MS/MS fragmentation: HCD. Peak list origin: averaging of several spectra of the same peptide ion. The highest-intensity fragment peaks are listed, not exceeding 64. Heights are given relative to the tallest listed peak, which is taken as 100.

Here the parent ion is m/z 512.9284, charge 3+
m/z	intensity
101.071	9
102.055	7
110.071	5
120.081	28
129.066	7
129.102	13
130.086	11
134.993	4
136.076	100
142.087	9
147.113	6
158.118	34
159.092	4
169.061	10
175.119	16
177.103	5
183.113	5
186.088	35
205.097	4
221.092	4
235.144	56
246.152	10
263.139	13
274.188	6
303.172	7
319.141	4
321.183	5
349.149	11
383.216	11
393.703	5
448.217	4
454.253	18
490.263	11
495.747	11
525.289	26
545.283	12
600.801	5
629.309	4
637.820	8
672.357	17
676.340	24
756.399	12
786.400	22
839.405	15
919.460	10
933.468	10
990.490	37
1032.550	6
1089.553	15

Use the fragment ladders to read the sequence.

The uncharged mass of the precursor at m/z 512.9284 (3+) is 1535.763 Da.

y ions in order from the C-terminus, measured from water plus a proton (19.018):
y1 175.119: +156.101 = R
y2 246.152: +71.033 = A
y3 383.216: +137.064 = H
y4 454.253: +71.037 = A
y5 525.289: +71.036 = A
y6 672.357: +147.068 = F
y7 786.400: +114.043 = N
y8 933.468: +147.068 = F
y9 990.490: +57.022 = G
y10 1089.553: +99.063 = V
Remainder from the last y ion to MH+: 447.22 = residues left unassigned

The b ions, taken from the N-terminus, build up from a proton (1.007):
b2 263.139: +262.132 = tentatively V + Y, order unknown
b4 448.217: +185.078 = tentatively A + N, or G + Q, order unknown

Partial sequence: (262.132 Da)(185.078 Da)VGFNFAAHAR.

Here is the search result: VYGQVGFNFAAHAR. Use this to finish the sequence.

- VY: calculated 262.132, observed 262.132
- GQ: calculated 185.080, observed 185.078
Calculated mass 1535.763 Da; observed 1535.763 Da.

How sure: secure
Peak labels:
101.07 → imm. Q
110.07 → imm. H
120.08 → imm. F
136.08 → imm. Y
175.12 → y1
177.10 → int(GF-CO)
186.09 → int(GQ)
205.10 → int(GF)
221.09 → int(YG)
235.14 → a2
246.15 → y2
263.14 → b2
319.14 → int(GFN)
349.15 → int(YGQ)
383.22 → y3
393.70 → y7 2+
448.22 → b4
454.25 → y4
495.75 → y9 2+
525.29 → y5
545.28 → y10 2+
600.80 → y11-NH3 2+
629.31 → y12-NH3 2+
637.82 → y12 2+
672.36 → y6
786.40 → y7
933.47 → y8
990.49 → y9
1089.55 → y10